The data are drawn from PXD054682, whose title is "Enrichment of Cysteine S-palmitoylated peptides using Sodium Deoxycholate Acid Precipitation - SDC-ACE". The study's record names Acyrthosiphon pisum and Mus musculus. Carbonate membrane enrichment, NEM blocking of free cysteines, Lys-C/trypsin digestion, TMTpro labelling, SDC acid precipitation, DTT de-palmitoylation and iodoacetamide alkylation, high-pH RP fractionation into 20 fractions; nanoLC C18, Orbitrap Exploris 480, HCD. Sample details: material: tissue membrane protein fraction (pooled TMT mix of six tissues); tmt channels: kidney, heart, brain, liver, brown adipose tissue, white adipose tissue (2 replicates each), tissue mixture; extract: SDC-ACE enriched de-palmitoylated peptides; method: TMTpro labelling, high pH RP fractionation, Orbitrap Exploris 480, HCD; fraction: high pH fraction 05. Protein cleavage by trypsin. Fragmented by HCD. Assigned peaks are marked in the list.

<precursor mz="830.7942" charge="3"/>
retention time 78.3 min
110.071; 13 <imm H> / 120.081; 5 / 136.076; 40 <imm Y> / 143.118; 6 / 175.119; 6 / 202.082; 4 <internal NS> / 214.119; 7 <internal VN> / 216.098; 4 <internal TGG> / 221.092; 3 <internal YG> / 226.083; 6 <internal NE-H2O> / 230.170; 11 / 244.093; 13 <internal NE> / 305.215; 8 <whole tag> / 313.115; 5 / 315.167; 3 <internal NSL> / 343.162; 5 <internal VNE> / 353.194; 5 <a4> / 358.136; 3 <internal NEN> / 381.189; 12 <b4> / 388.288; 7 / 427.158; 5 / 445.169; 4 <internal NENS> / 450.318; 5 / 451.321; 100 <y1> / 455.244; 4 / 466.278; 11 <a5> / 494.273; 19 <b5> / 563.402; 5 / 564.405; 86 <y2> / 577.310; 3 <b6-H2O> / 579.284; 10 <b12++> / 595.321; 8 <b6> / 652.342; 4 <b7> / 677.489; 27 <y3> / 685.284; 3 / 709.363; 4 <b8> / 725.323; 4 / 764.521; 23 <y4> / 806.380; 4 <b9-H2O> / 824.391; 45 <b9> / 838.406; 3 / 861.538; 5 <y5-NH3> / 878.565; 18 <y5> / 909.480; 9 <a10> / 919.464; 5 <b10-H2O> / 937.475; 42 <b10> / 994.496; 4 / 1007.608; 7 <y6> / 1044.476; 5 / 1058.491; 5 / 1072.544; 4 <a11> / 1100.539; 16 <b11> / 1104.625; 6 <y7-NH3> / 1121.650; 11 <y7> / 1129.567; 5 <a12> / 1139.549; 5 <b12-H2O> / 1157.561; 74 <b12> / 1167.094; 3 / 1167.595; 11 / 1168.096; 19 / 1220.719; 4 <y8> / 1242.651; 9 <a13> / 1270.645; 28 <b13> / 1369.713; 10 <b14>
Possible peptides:
1. VGSHITGGDIYGIVNENSLIK(+304.21): 99%
Precursor error: +6.3 ppm
Share of listed intensity explained: 86%
Bond coverage: 17 of 20
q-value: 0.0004